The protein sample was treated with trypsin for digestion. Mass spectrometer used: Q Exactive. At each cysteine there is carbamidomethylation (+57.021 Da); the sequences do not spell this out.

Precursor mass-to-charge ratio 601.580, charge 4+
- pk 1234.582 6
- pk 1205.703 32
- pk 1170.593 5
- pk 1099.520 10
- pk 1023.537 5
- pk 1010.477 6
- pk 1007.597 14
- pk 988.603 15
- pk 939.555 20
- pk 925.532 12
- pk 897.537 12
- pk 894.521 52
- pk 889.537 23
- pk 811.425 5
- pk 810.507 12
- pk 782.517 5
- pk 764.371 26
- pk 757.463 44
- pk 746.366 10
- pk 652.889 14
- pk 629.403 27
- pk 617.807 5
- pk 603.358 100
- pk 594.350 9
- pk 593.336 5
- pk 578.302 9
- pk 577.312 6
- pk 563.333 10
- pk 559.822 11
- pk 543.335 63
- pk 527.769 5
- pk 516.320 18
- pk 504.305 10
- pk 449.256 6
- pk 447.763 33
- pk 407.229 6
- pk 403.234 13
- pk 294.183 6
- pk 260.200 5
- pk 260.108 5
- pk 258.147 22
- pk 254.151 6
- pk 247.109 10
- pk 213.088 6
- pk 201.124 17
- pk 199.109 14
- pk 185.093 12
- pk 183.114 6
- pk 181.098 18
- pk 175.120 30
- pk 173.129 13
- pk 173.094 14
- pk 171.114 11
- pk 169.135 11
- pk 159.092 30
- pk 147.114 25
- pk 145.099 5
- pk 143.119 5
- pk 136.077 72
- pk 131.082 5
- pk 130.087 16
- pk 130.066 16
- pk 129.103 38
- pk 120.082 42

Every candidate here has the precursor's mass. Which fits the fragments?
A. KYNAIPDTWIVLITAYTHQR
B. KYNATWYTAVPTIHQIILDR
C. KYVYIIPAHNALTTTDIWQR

Pick B, KYNATWYTAVPTIHQIILDR. Matched ions (b and y): 2 for A, 15 for B and 1 for C.

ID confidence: firm
Peak identities:
Y immonium: 136.077
int AV-CO: 143.119
int AT-CO: 145.099
W immonium: 159.092
int AV: 171.114
int AT: 173.094
y1: 175.120
int PT-H2O: 181.098
int PT: 199.109
y3: 403.234
y7 2+: 447.763
int PTIH: 449.256
y8 2+: 504.305
y4: 516.320
int PTIHQ: 577.312
b5: 578.302
y10-H2O 2+: 594.350
y10 2+: 603.358
y5: 629.403
y11 2+: 652.889
b6-H2O: 746.366
y6: 757.463
b6: 764.371
y7: 894.521
y8: 1007.597
b8-H2O: 1010.477
b9: 1099.520
y10: 1205.703